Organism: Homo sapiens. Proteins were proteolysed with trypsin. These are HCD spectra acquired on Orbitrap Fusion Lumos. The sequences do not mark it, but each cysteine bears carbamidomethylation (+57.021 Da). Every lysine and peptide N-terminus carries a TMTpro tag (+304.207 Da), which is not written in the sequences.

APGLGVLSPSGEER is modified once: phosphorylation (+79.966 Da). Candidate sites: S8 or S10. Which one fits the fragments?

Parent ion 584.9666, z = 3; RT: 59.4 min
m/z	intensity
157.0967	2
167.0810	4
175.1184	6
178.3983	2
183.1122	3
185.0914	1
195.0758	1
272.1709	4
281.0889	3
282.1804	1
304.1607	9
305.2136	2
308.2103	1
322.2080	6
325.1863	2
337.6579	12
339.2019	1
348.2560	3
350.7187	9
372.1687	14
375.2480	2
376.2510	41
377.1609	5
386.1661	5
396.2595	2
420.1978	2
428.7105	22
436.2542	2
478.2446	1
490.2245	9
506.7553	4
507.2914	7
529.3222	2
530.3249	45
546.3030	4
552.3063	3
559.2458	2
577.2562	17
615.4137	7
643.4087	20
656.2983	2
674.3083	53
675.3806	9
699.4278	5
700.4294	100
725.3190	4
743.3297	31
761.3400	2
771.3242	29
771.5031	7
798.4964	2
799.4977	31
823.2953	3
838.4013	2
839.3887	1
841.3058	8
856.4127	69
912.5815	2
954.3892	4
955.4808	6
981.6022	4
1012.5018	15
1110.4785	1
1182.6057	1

y6²⁺ at 337.6579, y5 at 577.2562 and y6 at 674.3083 can be explained by S8 but not by S10. Site assignment: S8 (APGLGVLS(+79.97)PSGEER).

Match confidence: 0.99
Explained peaks: 700.4294 b5; 856.4127 y8-H3PO4; 674.3083 y6; 530.3249 b3; 376.2510 b1; 743.3297 y7-H3PO4; 799.4977 b6; 428.7105 y8-H3PO4²⁺; 643.4087 b4; 577.2562 y5; 1012.5018 y10-H3PO4; 372.1687 y7-H3PO4²⁺; 337.6579 y6²⁺; 304.1607 y2; 490.2245 y4; 841.3058 y7; 771.5031 a6; 615.4137 a4; 175.1184 y1; 955.4808 y9-H3PO4; 167.0810 internal PS-H2O; 981.6022 b8-H3PO4; 954.3892 y8; 506.7553 y10-H3PO4²⁺; 823.2953 y7-H2O; 552.3063 prec-H3PO4³⁺; 281.0889 internal LS(+79.97); 348.2560 a1; 656.2983 y6-H2O; 325.1863 internal PGLG; 157.0967 internal GV; 912.5815 b7; 559.2458 y5-H2O; 305.2136 cleaved tag; 478.2446 y9-H3PO4²⁺; 1110.4785 y10; 1182.6057 y12-H3PO4; 185.0914 internal PS